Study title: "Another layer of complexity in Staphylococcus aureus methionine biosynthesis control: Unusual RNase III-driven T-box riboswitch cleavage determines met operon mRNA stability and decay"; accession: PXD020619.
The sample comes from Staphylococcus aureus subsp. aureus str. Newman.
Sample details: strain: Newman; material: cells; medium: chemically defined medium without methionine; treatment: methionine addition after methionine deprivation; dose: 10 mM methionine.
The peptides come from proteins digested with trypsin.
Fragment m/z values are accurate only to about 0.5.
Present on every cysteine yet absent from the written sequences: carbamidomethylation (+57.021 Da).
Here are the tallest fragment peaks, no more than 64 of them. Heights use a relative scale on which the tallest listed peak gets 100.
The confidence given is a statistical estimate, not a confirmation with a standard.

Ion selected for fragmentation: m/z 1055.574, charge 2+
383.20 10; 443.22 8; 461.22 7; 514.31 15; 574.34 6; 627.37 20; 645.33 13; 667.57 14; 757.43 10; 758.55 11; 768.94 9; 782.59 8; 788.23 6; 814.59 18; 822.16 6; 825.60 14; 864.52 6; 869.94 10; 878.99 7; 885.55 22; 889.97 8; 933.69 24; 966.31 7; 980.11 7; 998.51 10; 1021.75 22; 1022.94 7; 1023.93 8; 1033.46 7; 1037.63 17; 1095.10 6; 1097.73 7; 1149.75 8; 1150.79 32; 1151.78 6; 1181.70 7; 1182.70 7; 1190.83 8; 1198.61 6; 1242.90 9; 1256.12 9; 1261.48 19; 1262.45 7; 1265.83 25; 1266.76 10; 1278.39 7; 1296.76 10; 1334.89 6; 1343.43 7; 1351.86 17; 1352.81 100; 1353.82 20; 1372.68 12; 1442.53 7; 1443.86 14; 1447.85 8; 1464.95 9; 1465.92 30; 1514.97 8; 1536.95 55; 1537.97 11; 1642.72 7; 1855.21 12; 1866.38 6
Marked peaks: 443.22 -> b4-H2O, 461.22 -> b4, 574.34 -> b5, 627.37 -> b6-H2O, 645.33 -> b6, 667.57 -> y6, 758.55 -> b7, 768.94 -> y14(2+), 814.59 -> y7, 822.16 -> b15(2+), 825.60 -> y15(2+), 885.55 -> y8, 889.97 -> y16(2+), 933.69 -> y17(2+), 1021.75 -> y9, 1022.94 -> y9+i, 1150.79 -> y10, 1151.78 -> y10+i, 1265.83 -> y11, 1266.76 -> y11+i, 1296.76 -> b12, 1334.89 -> y12-H2O, 1352.81 -> y12, 1353.82 -> y12+i, 1443.86 -> b13, 1447.85 -> y13-H2O, 1465.92 -> y13, 1514.97 -> b14, 1536.95 -> y14, 1537.97 -> y14+i, 1855.21 -> b17
Match: MLSEIAISDEK[+8.0142]AFAQLVTK[+8.0142] 0.99
Modified residues: a heavy SILAC label on K11 and a heavy SILAC label on K19
Chemical formula: C81[13C]12H156N18[15N]4O30S
Calculated mass: 2109.1362 Da
Explained intensity: 65%
Backbone bonds with an ion: 15 of 18
Organism: Staphylococcus aureus
Measured neutral mass: 2109.133 Da